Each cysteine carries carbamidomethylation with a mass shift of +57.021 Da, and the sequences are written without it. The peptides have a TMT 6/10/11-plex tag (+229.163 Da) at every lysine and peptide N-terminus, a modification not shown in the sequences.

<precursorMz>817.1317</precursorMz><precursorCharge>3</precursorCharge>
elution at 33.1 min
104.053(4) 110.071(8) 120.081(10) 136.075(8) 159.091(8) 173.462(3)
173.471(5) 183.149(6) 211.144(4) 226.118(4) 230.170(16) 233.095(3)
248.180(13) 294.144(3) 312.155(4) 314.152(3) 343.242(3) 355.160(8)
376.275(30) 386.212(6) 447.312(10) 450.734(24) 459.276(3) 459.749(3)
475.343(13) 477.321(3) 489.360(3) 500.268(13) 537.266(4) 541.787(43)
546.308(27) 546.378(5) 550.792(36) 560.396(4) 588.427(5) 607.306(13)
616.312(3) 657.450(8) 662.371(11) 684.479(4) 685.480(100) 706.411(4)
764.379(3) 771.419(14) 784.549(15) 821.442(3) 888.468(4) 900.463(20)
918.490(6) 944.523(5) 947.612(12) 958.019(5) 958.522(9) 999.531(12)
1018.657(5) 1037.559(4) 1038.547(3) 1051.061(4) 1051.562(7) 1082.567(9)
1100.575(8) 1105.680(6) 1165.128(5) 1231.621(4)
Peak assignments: y1 376.28, y2 475.34, y3 588.43, y4 685.48, y4++ 343.24, y5 784.55, y6 947.61, y7 1018.66, y8 1105.68, b3 459.28, b4 546.31, b6 771.42, b7 900.46, b8 999.53, b9 1100.58, b10 1231.62, b9-H2O 1082.57, PL-CO internal 183.15, PL internal 211.14, PQ internal 226.12, TM internal 233.10, PQE internal 355.16, imm. M 104.05, imm. Y 136.08, intact tag 230.17
Putative IDs:
#1 ASASPQEVTMLSAYVPLVK, very high
PTMs: only the fixed ones
Calculated monoisotopic mass: 2448.3704 Da
Precursor mass error: +1.2 ppm
Intensity explained: 52%
Cleavages seen: 15 of 18
Order not shown by the fragments: A1-A3, P5-Q6

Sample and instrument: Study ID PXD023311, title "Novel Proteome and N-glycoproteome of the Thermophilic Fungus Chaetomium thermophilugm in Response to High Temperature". The sample derives from Thermochaetoides thermophila. Sample conditions: strain: CGMCC 3.17990; material: mycelium; medium: CCM medium; time: 3 days growth; temperature: 30, 50 and 55 °C mixed in one TMT set; fraction: 18. Digestion was done with trypsin. Instrument: Q Exactive Plus (fragmentation by HCD).